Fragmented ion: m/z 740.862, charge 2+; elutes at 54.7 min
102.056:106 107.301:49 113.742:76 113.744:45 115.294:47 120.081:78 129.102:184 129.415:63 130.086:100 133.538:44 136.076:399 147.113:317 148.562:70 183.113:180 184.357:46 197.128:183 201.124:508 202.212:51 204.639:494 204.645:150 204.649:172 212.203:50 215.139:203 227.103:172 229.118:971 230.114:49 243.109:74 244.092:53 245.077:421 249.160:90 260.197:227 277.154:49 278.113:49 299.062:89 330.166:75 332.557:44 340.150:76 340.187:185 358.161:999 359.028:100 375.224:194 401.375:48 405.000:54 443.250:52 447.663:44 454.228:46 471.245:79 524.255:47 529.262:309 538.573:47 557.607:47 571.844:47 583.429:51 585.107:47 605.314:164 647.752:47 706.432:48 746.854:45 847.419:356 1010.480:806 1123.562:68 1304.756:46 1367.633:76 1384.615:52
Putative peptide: IDEIYNQTEDLK (confident, 99%)
PTMs: none
Molecular formula: C64H101N15O25
Matched intensity: 64%
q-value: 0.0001
Fragment annotation: b3 358.16, b2 229.12, y8 1010.48, a2 201.12, DE internal 245.08, Y immonium 136.08, y7 847.42, y1 147.11, y2 260.20, y3 375.22, y1-H2O 129.10, y5 605.31, E immonium 102.06, y1-NH3 130.09, IY-CO internal 249.16, b4 471.25, y11 1367.63, b3-H2O 340.15, a3 330.17, NQ internal 243.11, y9 1123.56, a4 443.25, IY internal 277.15, YN internal 278.11, QT internal 230.11

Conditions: Protease for the digest: trypsin. The spectra were recorded on Q Exactive.